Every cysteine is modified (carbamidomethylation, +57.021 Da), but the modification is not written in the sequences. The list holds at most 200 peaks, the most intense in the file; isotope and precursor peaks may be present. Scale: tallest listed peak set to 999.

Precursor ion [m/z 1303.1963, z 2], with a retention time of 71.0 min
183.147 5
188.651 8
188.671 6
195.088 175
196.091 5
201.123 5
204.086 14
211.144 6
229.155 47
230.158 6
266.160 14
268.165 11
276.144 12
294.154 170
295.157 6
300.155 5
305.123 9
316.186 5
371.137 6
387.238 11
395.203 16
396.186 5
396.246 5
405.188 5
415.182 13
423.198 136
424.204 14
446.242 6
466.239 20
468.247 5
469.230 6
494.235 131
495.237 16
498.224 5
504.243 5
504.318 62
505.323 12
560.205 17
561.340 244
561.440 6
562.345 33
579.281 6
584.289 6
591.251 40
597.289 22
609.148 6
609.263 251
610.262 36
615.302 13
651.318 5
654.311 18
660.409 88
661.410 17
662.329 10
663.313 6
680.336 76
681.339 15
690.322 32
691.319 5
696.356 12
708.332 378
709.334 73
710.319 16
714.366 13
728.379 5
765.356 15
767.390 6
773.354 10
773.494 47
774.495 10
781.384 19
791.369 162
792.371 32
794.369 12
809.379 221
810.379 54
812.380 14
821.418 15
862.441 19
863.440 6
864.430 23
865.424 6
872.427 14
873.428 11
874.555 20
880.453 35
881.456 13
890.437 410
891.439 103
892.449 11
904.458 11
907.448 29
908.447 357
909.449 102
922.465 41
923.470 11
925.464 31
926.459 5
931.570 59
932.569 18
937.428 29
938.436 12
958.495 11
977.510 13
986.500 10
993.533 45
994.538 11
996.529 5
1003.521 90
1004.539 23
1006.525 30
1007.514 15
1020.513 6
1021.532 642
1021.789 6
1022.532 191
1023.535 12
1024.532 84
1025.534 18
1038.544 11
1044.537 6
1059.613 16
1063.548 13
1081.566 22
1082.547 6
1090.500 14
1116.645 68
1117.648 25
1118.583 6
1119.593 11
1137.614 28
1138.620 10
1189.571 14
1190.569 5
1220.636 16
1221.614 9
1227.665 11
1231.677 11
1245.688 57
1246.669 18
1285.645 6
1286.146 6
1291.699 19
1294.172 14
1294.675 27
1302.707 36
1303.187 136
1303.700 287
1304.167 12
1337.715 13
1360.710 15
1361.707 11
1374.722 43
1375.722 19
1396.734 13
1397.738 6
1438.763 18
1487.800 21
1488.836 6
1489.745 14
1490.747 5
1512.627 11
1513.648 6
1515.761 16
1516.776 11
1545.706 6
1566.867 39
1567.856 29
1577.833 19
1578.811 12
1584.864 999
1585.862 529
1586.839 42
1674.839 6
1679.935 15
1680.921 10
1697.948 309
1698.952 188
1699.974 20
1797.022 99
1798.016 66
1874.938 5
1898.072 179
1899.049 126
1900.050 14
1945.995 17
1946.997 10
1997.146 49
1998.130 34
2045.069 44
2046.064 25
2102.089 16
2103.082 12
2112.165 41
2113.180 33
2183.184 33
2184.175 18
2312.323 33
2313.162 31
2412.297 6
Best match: GHVEADVTVIPLEEGQGTLVGPIFK
Confidence: 99%
Chemical formula: C118H189N29O37 | Mass error: -0.7 ppm | Matched intensity: 80% | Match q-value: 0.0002 | Source protein: Sarcosine dehydrogenase (PSYICH_LOCUS4877, A0A9P0GBV2) | Taxon: Psylliodes chrysocephalus | Neutral mass: 2604.378 Da | Stretches of unproven order: G1-H2, G17-T18, P22-K25
Interpreted peaks: internal IP-CO 183.147, b2 195.088, b2 isotope 196.091, internal VT 201.123, internal IP 211.144, a3 266.160, internal GPI 268.165, b3-H2O 276.144, b3 294.154, b3 isotope 295.157, internal VEA 300.155, a4 395.203, b4-H2O 405.188, internal VEAD 415.182, b4 423.198, b4 isotope 424.204, a5 466.239, internal PLEE 469.230, b5 494.235, b5 isotope 495.237, y4 504.318, y4 isotope 505.323, y5 561.340, y5 isotope 562.345, b6-H2O 591.251, b6 609.263, b6 isotope 610.262, internal PLEEGQ 654.311, y6 660.409, y6 isotope 661.410, a7 680.336, a7 isotope 681.339, b7-H2O 690.322, b7 708.332, b7 isotope 709.334, y7 773.494, y7 isotope 774.495, a8 781.384, b8-H2O 791.369, b8-H2O isotope 792.371, b8 809.379, b8 isotope 810.379, a9 880.453, a9 isotope 881.456, b9-H2O 890.437, b9-H2O isotope 891.439, b9-H2O 2nd isotope 892.449, b9 908.447, b9 isotope 909.449, y9 931.570, y9 isotope 932.569, a10 993.533, a10 isotope 994.538, b10-H2O 1003.521, b10 1021.532, b10 isotope 1022.532, b10 2nd isotope 1023.535, y10 1059.613, y11 1116.645, y11 isotope 1117.648, b11 1118.583, b24-NH3++ 1221.614, y12-H2O 1227.665, b12 1231.677, y12 1245.688, precursor-H2O++ 1294.172, precursor-NH3++ 1294.675, b13 1360.710, b13 isotope 1361.707, y13 1374.722, y13 isotope 1375.722, y14 1487.800, b14 1489.745, b14 isotope 1490.747, y15-H2O 1566.867, y15 1584.864, y15 isotope 1585.862, b16 1674.839, y16-H2O 1679.935, y16 1697.948, y16 isotope 1698.952, y17 1797.022, y17 isotope 1798.016, y18 1898.072, b19 1945.995, b19 isotope 1946.997, y19 1997.146, b20 2045.069, b20 isotope 2046.064, b21 2102.089, b21 isotope 2103.082, y20 2112.165, y20 isotope 2113.180, y21 2183.184, y21 isotope 2184.175

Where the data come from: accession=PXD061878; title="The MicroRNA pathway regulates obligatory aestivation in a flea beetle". Taxonomy: Psylliodes chrysocephalus. The sample: material: whole body, adult females (pool of 4). The proteins underwent trypsin digestion. Acquisition: HCD on Q Exactive.